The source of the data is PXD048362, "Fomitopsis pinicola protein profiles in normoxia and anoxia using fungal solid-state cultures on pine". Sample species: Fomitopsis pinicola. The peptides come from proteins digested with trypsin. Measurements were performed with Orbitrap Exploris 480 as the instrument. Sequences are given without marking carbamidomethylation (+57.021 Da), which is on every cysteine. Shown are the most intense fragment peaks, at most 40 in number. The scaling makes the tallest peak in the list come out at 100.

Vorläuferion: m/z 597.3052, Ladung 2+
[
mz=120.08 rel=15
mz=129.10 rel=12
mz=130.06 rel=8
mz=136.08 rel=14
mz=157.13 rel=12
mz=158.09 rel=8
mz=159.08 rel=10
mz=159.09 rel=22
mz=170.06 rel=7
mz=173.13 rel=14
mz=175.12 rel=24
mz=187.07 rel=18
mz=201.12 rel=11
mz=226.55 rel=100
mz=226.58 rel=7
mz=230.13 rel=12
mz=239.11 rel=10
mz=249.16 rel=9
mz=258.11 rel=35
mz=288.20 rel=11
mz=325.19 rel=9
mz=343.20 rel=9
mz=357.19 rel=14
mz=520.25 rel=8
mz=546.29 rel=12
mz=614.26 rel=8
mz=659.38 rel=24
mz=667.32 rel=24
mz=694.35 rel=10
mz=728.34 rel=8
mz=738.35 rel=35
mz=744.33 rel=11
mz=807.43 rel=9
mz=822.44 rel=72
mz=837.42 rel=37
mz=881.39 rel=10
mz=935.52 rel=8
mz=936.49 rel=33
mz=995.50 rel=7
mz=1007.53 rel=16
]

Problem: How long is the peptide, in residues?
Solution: The peptide is 11 residues long.

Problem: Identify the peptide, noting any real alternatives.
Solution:
- WAVVAFSGNSR (confidence 0.99)

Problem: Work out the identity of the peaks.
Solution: 837.42 y8 | 738.35 y7 | 936.49 y9 | 175.12 y1 | 667.32 y6 | 159.09 W immonium | 1007.53 y10 | 120.08 F immonium | 357.19 b3 | 230.13 a2 | 520.25 y5 | 158.09 y1-NH3
Likely also present: ADAIYIEEIR/2 at m/z 596.81, with 187.07 b2 | 288.20 y2 | 546.29 y4 | 659.38 y5 | 822.44 y6 | 935.52 y7